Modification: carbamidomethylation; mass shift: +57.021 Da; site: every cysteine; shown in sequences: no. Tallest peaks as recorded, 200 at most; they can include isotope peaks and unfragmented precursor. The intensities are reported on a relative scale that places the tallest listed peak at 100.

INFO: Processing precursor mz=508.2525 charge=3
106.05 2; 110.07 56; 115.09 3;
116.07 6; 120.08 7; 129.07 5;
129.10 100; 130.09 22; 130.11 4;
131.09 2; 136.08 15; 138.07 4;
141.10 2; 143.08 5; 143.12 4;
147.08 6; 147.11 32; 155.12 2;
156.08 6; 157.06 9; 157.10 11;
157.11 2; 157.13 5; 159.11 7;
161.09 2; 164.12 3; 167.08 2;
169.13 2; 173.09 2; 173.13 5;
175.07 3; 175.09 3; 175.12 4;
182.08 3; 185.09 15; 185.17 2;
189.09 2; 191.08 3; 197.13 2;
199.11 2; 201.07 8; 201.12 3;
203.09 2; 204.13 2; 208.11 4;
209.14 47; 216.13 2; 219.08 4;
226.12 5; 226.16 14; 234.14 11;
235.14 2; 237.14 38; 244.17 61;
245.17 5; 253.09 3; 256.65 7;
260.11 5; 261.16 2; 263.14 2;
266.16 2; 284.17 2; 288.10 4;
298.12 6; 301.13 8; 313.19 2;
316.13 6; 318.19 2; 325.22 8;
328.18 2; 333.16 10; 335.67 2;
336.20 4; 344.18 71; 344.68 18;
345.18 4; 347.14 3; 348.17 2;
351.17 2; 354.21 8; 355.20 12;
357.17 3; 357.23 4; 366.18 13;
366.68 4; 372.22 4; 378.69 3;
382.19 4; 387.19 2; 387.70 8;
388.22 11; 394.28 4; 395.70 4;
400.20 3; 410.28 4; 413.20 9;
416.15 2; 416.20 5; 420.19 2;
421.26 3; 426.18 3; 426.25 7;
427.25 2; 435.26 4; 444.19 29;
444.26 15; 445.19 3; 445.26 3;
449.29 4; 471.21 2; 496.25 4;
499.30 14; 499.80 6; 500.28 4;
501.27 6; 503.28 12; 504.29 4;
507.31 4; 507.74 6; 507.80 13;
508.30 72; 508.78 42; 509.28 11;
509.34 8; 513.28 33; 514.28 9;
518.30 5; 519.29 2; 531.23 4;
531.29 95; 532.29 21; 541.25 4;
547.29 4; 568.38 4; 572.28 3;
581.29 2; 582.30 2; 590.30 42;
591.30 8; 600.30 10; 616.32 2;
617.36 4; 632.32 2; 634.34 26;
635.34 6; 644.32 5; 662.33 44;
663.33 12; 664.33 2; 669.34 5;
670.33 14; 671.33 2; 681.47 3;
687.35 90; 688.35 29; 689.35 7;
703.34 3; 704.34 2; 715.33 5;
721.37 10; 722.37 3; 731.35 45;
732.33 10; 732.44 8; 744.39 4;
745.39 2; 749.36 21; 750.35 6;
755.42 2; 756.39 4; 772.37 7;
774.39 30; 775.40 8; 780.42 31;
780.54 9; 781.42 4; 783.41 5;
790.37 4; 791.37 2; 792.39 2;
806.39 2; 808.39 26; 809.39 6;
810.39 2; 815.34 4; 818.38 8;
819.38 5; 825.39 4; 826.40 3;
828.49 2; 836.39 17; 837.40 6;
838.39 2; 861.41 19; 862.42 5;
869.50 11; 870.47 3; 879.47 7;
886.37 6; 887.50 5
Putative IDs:
* RVTSSMSSPSMQPK (99%)
Mods: none; Calculated mass: 1521.7279 Da; Backbone bonds with an ion: 10 of 13; Organism: Homo sapiens
Labelled peaks: y1 at 147.11 | y2 at 244.17 | y3 at 372.22 | y5 at 590.30 | y6 at 687.35 | y6^2+ at 344.18 | y7^2+ at 387.70 | y8 at 861.41 | b3 at 357.23 | b4 at 444.26 | b5 at 531.29 | b6 at 662.33 | b7 at 749.36 | b8 at 836.39 | y1-H2O at 129.10 | y1-NH3 at 130.09 | y2-H2O at 226.16 | y3-H2O at 354.21 | y3-NH3 at 355.20 | y5-H2O at 572.28 | y6-H2O at 669.34 | y6-NH3 at 670.33 | y6-NH3^2+ at 335.67 | y7-H2O^2+ at 378.69 | b4-H2O at 426.25 | b5-H2O at 513.28 | b6-H2O at 644.32 | b7-H2O at 731.35 | b7-NH3 at 732.33 | b7-H2O^2+ at 366.18 | b8-H2O at 818.38 | a6 at 634.34 | a7 at 721.37 | int(SS-CO) at 147.08 | int(SS-H2O) at 157.06 | int(SP-CO) at 157.10 | int(TS-CO) at 161.09 | int(SP-H2O) at 167.08 | int(VT-CO) at 173.13 | int(SS) at 175.07 | int(SP) at 185.09 | int(TS) at 189.09 | int(SM-CO) at 191.08 | int(SM-H2O) at 201.07 | int(VT) at 201.12 | int(SM) at 219.08 | int(QP) at 226.12 | int(MQ) at 260.11 | int(PSM-H2O) at 298.12 | int(PSM) at 316.13 | int(SMQ) at 347.14 | int(PSMQ) at 444.19 | y1-H2O isotope at 130.11 | y1-NH3 isotope at 131.09 | y2 isotope at 245.17 | y6^2+ isotope at 344.68 | y6^2+ 2nd isotope at 345.18 | b7-H2O^2+ isotope at 366.68 | b4-H2O isotope at 427.25 | int(PSMQ) isotope at 445.19 | b4 isotope at 445.26 | b5-H2O isotope at 514.28 | b5 isotope at 532.29 | y5 isotope at 591.30 | a6 isotope at 635.34 | b6 isotope at 663.33 | y6 isotope at 688.35 | b8-H2O isotope at 819.38 | b8 isotope at 837.40 | y8 isotope at 862.42
Probably mixed in: HVYVGNISK (2+), giving y2 at 234.14 | b2 at 237.14 | b3 at 400.20 | y5 at 518.30 | y6 at 617.36 | y7 at 780.42 | b7 at 783.41

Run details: Sample origin: Homo sapiens. Recorded for this sample: material: glioblastoma cell line cells. MS2 fragmentation method: HCD.